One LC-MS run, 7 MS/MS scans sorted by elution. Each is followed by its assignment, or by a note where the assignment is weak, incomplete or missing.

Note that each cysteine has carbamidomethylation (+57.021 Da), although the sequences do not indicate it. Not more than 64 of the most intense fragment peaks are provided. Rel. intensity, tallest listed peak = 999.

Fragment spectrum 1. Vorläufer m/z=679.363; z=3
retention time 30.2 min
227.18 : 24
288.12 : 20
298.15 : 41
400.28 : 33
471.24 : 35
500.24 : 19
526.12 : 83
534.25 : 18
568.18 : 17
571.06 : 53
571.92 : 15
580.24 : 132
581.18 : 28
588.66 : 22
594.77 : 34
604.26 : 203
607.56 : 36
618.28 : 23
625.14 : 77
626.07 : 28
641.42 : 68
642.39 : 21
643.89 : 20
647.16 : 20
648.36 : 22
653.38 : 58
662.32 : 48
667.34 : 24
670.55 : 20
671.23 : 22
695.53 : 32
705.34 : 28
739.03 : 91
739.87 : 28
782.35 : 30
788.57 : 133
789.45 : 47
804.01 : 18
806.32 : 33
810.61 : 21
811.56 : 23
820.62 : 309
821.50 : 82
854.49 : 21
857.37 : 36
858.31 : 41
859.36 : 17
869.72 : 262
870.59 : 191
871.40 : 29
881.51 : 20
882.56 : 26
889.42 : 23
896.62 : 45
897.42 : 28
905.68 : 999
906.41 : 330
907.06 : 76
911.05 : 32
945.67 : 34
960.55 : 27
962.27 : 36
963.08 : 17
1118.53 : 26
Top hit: IIAVYSGHQWVDVHGVQK
Probability correct: 99%
Ion assignments:
| m/z | ion |
|---|---|
| 905.68 | y16^2+ |
| 820.62 | y14^2+ |
| 869.72 | y15^2+ |
| 604.26 | y16^3+ |
| 580.24 | y15^3+ |
| 739.03 | y13^2+ |
| 526.12 | y9-NH3^2+ |
| 298.15 | b3 |
| 962.27 | y17^2+ |
| 945.67 | b17^2+ |
| 695.53 | y12^2+ |
| 782.35 | y7 |
| 667.34 | y6 |
| 227.18 | b2 |

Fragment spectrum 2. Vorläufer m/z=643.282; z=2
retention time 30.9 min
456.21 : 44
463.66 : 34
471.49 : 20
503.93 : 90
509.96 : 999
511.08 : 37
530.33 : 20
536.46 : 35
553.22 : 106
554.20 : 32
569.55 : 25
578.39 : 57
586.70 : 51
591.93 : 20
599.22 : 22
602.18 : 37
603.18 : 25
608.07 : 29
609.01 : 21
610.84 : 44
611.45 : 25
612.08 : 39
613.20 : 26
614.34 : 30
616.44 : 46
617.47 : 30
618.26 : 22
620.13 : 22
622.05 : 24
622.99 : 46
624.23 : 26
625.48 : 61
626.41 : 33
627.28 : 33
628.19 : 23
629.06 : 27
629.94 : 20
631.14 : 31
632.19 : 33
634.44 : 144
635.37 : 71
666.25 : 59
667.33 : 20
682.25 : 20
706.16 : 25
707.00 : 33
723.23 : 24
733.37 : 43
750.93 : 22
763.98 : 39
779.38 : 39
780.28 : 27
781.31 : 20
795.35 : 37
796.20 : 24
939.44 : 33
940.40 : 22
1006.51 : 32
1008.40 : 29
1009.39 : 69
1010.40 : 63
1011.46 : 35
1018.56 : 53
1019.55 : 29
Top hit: CDACLLGYEGK
Probability correct: 90%
Ion assignments:
| m/z | ion |
|---|---|
| 634.44 | precursor-H2O^2+ |
| 553.22 | y5 |
| 666.25 | y6 |
| 733.37 | b6 |
| 779.38 | y7 |
| 602.18 | b5-H2O |
| 939.44 | y8 |
| 554.20 | y5 isotope |
| 940.40 | y8 isotope |
| 620.13 | b5 |
| 667.33 | y6 isotope |

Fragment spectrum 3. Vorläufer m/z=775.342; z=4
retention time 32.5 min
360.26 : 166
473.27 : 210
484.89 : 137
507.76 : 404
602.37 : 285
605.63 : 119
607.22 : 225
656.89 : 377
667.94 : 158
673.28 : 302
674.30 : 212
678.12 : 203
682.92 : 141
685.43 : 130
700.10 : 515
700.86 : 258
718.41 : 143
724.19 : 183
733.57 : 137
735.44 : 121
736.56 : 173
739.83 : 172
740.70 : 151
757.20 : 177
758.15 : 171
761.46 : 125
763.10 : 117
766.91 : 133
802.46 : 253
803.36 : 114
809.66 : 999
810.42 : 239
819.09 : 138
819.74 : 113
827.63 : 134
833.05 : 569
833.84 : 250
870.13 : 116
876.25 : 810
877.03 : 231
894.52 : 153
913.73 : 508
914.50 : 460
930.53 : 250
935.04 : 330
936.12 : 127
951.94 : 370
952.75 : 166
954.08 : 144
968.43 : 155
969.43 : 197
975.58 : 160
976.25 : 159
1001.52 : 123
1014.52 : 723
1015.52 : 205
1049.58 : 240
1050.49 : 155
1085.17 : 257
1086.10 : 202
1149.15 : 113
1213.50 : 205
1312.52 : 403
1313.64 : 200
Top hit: RKQDDADQDMMMAGM[Oxidation]ASQAAQEAEINAR
Probability correct: 45%
Alternatives: RKQDDADQDMMM[Oxidation]AGMASQAAQEAEINAR, probability 25%; RKQDDADQDMM[Oxidation]MAGMASQAAQEAEINAR, probability 10%; RKQDDADQDM[Oxidation]MMAGMASQAAQEAEINAR, probability 5%
The doubt is over which residue is modified.
Ion assignments (first sequence):
| m/z | ion |
|---|---|
| 809.66 | b22^3+ |
| 876.25 | b24^3+ |
| 833.05 | b23^3+ |
| 700.10 | b19^3+ |
| 913.73 | b25^3+ |
| 951.94 | b26^3+ |
| 673.28 | y6 |
| 602.37 | y5 |
| 1085.17 | b20^2+ |
| 802.46 | y7 |
| 930.53 | y8 |
| 1049.58 | b19^2+ |
| 473.27 | y4 |
| 1213.50 | b22^2+ |
| 360.26 | y3 |
| 667.94 | b11^2+ |
| 733.57 | b12^2+ |
| 1001.52 | y9 |
| 803.36 | y7 isotope |
| 1149.15 | b21^2+ |

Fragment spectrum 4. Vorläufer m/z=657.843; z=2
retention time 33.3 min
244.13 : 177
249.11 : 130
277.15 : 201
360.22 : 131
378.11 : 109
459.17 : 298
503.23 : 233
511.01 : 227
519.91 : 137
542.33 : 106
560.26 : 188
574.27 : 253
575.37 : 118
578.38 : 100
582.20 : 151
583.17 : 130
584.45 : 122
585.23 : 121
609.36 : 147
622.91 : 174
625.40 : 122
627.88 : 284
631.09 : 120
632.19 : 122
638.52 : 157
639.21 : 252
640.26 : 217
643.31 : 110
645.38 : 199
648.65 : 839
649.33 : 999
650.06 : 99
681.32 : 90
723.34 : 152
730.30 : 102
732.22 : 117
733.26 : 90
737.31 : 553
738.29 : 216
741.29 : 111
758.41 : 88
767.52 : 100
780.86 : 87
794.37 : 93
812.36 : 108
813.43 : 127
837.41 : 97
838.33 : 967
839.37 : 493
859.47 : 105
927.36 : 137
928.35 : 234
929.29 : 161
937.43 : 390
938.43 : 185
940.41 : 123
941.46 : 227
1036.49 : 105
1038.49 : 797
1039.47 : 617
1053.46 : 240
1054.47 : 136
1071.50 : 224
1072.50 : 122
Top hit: YLTVTYACVPK
Probability correct: 99%
Ion assignments:
| m/z | ion |
|---|---|
| 838.33 | y7 |
| 648.65 | precursor-H2O^2+ |
| 1038.49 | y9 |
| 1039.47 | y9 isotope |
| 737.31 | y6 |
| 839.37 | y7 isotope |
| 937.43 | y8 |
| 459.17 | b4-H2O |
| 574.27 | y5 |
| 1053.46 | b9-H2O |
| 503.23 | y4 |
| 1071.50 | b9 |
| 738.29 | y6 isotope |
| 277.15 | b2 |
| 560.26 | b5-H2O |
| 938.43 | y8 isotope |
| 244.13 | y2 |
| 723.34 | b6-H2O |
| 519.91 | y9^2+ |
| 1054.47 | b9-H2O isotope |
| 360.22 | b3-H2O |
| 249.11 | a2 |
| 1072.50 | b9 isotope |
| 575.37 | y5 isotope |
| 741.29 | b6 |
| 378.11 | b3 |
| 812.36 | b7 |
| 578.38 | b5 |
| 794.37 | b7-H2O |

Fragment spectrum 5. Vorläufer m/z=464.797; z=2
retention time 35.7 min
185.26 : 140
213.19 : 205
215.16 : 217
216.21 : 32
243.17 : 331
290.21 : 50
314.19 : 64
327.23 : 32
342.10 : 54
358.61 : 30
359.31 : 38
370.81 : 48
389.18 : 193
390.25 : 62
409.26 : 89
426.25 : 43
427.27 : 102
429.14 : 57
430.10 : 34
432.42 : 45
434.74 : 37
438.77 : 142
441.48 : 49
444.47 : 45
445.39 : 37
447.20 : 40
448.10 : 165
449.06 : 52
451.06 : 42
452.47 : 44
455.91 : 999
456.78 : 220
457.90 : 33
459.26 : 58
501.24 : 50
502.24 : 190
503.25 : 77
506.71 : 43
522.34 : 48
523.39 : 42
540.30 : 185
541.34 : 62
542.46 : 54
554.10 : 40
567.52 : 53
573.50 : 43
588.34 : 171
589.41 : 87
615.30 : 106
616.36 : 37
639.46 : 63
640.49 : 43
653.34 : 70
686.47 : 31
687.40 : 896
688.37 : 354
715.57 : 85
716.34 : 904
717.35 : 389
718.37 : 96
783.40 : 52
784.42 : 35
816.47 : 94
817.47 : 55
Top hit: LVTLLVDR
Probability correct: 99%
Ion assignments:
| m/z | ion |
|---|---|
| 455.91 | precursor-H2O^2+ |
| 716.34 | y6 |
| 717.35 | y6 isotope |
| 213.19 | b2 |
| 389.18 | y3 |
| 502.24 | y4 |
| 540.30 | b5 |
| 615.30 | y5 |
| 427.27 | b4 |
| 409.26 | b4-H2O |
| 503.25 | y4 isotope |
| 314.19 | b3 |
| 639.46 | b6 |
| 390.25 | y3 isotope |
| 541.34 | b5 isotope |
| 290.21 | y2 |
| 522.34 | b5-H2O |
| 616.36 | y5 isotope |

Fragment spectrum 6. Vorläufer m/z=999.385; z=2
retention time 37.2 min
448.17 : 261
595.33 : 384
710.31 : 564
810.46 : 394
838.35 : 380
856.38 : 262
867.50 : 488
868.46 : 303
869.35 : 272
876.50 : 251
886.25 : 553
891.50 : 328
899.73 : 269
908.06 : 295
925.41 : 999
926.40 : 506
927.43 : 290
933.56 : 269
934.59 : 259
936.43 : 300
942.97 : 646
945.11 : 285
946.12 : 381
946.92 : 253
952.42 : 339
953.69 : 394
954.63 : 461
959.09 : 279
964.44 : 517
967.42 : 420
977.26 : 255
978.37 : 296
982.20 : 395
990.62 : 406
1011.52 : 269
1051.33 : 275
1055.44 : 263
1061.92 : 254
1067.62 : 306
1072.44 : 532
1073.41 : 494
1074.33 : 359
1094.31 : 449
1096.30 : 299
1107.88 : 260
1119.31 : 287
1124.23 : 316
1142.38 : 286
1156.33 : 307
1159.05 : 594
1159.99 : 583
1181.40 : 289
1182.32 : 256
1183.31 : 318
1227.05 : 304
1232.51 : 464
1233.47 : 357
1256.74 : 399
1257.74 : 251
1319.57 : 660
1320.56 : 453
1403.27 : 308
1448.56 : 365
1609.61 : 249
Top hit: CGATCESCFSQDFCIR
Probability correct: 99%
Ion assignments:
| m/z | ion |
|---|---|
| 925.41 | y7 |
| 1319.57 | y10 |
| 710.31 | y5 |
| 1072.44 | y8 |
| 926.40 | y7 isotope |
| 1232.51 | y9 |
| 1320.56 | y10 isotope |
| 990.62 | precursor-H2O^2+ |
| 595.33 | y4 |
| 838.35 | y6 |
| 1448.56 | y11 |
| 1233.47 | y9 isotope |
| 1142.38 | b10-H2O |
| 1055.44 | y8-NH3 or b9-H2O |
| 448.17 | y3 |

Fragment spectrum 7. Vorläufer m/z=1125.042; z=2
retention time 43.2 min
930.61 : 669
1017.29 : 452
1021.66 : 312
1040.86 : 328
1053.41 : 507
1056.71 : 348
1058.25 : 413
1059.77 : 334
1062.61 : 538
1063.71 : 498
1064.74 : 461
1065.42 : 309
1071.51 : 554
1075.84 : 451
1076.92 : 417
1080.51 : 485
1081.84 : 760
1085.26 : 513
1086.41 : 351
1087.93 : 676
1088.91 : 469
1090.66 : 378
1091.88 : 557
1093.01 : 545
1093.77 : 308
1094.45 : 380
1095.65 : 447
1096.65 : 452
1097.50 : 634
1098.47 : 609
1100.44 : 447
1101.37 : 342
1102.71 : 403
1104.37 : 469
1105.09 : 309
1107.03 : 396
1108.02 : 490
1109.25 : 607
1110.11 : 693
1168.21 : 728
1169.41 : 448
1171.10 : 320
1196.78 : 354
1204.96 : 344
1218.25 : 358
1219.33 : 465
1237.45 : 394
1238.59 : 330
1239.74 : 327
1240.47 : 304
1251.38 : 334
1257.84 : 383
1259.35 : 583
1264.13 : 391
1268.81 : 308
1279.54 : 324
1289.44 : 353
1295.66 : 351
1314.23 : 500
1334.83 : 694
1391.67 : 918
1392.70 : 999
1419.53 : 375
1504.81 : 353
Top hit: SNTSPEELGPLANQLTSDYGR
Probability correct: 40%
Ion assignments:
| m/z | ion |
|---|---|
| 1392.70 | y13 isotope |
| 1391.67 | y13 |
| 1334.83 | y12 |
| 1053.41 | y9 |
| 1237.45 | y11 |
| 1504.81 | y14 |
| 1238.59 | y11 isotope |

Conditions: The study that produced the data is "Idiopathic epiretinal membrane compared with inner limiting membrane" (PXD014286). Sample origin: Homo sapiens. The study compares the proteome of epiretinal membranes from patients with idiopathic epiretinal membrane against the inner limiting membrane from patients with idiopathic macular hole, using label-free nLC-MS/MS. Peptides were generated by digestion with trypsin. Instrument: Orbitrap Fusion, CID. MS2 resolution: low (0.5 m/z tolerance).